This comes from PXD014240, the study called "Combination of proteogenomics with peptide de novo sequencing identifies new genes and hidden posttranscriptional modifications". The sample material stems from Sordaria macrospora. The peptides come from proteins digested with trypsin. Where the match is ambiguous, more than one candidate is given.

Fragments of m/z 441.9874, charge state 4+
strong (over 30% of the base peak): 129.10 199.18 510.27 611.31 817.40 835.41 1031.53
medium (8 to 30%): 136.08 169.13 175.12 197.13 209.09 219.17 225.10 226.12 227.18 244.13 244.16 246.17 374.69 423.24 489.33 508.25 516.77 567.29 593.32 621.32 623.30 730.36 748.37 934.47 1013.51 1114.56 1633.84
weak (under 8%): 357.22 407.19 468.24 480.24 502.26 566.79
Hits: {"LLDKYTPVSHTSTFR": "secure, 99%"}
Modified residues: none
Chemical formula: C80H125N21O24
Theoretical neutral mass: 1763.9206 Da
Precursor mass error: -0.1 ppm
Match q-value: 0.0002
Taxon: Sordaria macrospora
What each peak is:
y7+: 835.41
y9+: 1031.53
y5+: 611.31
a2+: 199.18
y7-H2O+: 817.40
y4+: 510.27
y6+: 748.37
internal-PV-CO: 169.13
y9-H2O+: 1013.51
y6-H2O+: 730.36
immonium Y: 136.08
internal-SH: 225.10
internal-DK: 244.13
y14-H2O+: 1633.84
y10-H2O+: 1114.56
y1+: 175.12
internal-PV: 197.13
y8+: 934.47
b2+: 227.18
y3+: 423.24
y6++: 374.69
internal-DKY: 407.19
y10++: 566.79